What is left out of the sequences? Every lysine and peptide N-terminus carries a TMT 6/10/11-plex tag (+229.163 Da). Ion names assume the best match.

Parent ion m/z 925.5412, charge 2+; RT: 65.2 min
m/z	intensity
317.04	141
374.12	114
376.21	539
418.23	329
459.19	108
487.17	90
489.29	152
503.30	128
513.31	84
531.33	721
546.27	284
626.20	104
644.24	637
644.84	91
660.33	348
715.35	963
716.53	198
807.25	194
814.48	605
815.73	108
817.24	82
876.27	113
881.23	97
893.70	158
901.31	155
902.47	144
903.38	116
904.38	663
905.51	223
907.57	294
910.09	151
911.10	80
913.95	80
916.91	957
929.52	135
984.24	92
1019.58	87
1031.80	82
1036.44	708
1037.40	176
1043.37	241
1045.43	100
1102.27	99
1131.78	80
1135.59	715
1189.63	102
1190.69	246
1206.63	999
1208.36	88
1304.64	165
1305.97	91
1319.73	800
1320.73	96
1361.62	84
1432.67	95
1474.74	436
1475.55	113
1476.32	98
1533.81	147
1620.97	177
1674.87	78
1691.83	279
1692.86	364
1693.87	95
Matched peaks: 376.21 (y1 +K), 489.29 (y2 +I), 546.27 (y3 +G), 660.33 (y4 +N), 1036.44 (y7 +DNF), 1135.59 (y8 +V), 1206.63 (y9 +A), 1319.73 (y10 +L), 1432.67 (y11 +I), 1533.81 (y12 +T), 317.04 (b1 +S), 418.23 (b2 +T), 531.33 (b3 +I), 644.24 (b4 +L), 715.35 (b5 +A), 814.48 (b6 +V), 929.52 (b7 +D), 1190.69 (b9 +NF), 1304.64 (b10 +N), 1361.62 (b11 +G), 1474.74 (b12 +I), 1189.63 (y9-NH3), 513.31 (b3-H2O), 503.30 (a3), 916.91 (prec-H2O 2+), 716.53 (b5 isotope), 1037.40 (y7 isotope), 1320.73 (y10 isotope), 1475.55 (b12 isotope)
Sequences that fit:
1. STILAVDNFNGIK, probability 99%
Modifications: only the fixed ones | Calculated monoisotopic mass: 1849.0715 Da | Mass error: -2.0 ppm | Explained intensity: 68% | Backbone bonds with an ion: 11 of 12 | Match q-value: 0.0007 | From protein: RNA-binding motif protein, X-linked 2 (RBMX2, Q9Y388) | Position in protein: 89-101 | Species: Homo sapiens | Measured neutral mass: 1849.068 Da

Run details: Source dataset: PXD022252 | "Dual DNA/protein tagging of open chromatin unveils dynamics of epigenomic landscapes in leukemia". The sample was obtained from Homo sapiens. Experimental condition: material: nuclear lysate; extract: streptavidin enrichment of biotin-tagged chromatin proteins. The peptides come from proteins digested with trypsin. Fragment spectra were generated by CID and measured on LTQ Orbitrap. Low-resolution MS/MS; allow 0.5 m/z on fragment masses.